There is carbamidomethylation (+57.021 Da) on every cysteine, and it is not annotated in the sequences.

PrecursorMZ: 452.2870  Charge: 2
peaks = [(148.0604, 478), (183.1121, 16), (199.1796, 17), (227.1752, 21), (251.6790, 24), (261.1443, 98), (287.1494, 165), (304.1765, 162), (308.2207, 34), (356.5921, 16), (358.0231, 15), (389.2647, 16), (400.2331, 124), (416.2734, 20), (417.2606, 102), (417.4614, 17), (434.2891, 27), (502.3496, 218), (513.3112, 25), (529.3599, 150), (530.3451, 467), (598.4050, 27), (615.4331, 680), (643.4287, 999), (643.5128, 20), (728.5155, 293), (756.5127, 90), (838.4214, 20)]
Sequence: FRLILIE (98%)
Modified residues: none | Chemical formula: C44H74N10O10 | Protein's organism: Equus caballus | Termini: one end was not made by the enzyme
Explained peaks: y1 = 148.0604, y2 = 261.1443, b2 = 304.1765, b3 = 417.2606, b4 = 530.3451, b5 = 643.4287, b6 = 756.5127, b2-NH3 = 287.1494, b3-NH3 = 400.2331, a3 = 389.2647, a4 = 502.3496, a5 = 615.4331, a6 = 728.5155, internal-LI-CO = 199.1796, internal-LI = 227.1752

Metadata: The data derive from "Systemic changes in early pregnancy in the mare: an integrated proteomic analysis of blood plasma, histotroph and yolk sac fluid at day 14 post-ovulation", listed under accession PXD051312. Material from Equus caballus was analysed. Cleavage enzyme: trypsin. Ions fragmented via HCD.